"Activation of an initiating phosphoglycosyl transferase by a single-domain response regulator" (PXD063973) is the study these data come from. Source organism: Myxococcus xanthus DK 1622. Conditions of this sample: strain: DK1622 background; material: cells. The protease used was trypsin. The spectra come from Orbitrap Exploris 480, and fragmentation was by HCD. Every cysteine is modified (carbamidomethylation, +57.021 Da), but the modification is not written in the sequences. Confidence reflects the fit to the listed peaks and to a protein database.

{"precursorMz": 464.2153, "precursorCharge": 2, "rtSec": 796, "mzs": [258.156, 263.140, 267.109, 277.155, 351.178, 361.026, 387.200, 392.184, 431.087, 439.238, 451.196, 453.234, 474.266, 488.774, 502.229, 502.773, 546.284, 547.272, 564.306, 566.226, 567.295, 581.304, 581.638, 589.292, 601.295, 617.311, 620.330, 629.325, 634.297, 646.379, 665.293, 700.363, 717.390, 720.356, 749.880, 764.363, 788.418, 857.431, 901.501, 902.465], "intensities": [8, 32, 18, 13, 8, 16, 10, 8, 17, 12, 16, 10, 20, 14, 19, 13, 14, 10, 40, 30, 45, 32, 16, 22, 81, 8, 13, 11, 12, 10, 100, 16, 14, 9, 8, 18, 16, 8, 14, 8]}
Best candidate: YVVDEM(+15.99)R
Certainty: 0.99
Molecular formula: C39H62N10O14S
Precursor mass error: -0.8 ppm
Share of listed intensity explained: 42%
Bonds covered: 4 of 6
Protein: Phosphoglucosamine mutase (glmM, Q1D498)
Protein positions: 321-327
Organism: Myxococcus xanthus
Order not shown by the fragments: E5-R7
Peak annotations:
y3+	451.196
y4+	566.226
y5+	665.293
y6+	764.363
b2+	263.140
y2-CH4SO+	258.156
y3-CH4SO+	387.200
y4-CH4SO+	502.229
y5-CH4SO+	601.295
y6-CH4SO+	700.363